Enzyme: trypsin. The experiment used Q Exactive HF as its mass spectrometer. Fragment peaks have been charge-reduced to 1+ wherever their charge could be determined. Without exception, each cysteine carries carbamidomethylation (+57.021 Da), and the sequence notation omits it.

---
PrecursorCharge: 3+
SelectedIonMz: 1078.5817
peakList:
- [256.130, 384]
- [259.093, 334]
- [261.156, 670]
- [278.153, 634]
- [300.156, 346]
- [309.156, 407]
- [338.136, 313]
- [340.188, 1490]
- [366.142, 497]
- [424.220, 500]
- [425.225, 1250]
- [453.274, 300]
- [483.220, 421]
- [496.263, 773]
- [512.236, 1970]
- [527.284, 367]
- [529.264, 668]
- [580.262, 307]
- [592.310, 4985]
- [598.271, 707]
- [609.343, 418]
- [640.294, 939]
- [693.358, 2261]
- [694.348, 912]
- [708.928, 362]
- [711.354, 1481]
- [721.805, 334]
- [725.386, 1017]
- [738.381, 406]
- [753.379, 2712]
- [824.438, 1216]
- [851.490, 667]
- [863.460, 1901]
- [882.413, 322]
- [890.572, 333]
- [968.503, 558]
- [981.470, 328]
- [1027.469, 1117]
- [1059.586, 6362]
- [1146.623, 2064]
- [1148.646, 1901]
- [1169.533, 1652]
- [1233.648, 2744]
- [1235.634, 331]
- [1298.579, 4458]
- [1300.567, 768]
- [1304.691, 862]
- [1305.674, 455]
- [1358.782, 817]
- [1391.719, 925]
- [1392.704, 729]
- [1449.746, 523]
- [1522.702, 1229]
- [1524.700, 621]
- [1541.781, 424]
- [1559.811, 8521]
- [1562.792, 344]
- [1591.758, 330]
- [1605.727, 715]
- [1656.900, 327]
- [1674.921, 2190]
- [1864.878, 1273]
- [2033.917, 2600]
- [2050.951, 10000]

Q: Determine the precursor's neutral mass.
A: A neutral mass of 3232.723 Da follows from (m/z − 1.00728) × 3.

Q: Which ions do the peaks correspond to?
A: 261.156 y2 +NK | 424.220 y3 +Y | 592.310 y5 +PA | 693.358 y6 +T | 863.460 y8 +GL | 1059.586 y10 +PV | 1146.623 y11 +S | 1233.648 y12 +S | 1304.691 y13 +A | 1391.719 y14 +S | 1559.811 y16 +PA | 259.093 b2 +EE | 598.271 b5 +PLE | 711.354 b6 +I | 824.438 b7 +I | 1148.646 b10 +KPV | 1358.782 b12 +PI | 1674.921 b15 +SQT | 1541.781 y16-18 | 338.136 b3-18 | 580.262 b5-18 | 1656.900 b15-18 | 256.130 int. PAS | 340.188 int. EPL | 453.274 int. PLEI | 527.284 int. PISQT

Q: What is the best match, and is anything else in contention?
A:
1. EEPLEIIKPVPISQTPASASSPVGLTPAYNK | 0.99

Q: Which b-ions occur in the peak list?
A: b2, b5, b6, b7, b10, b12 and b15.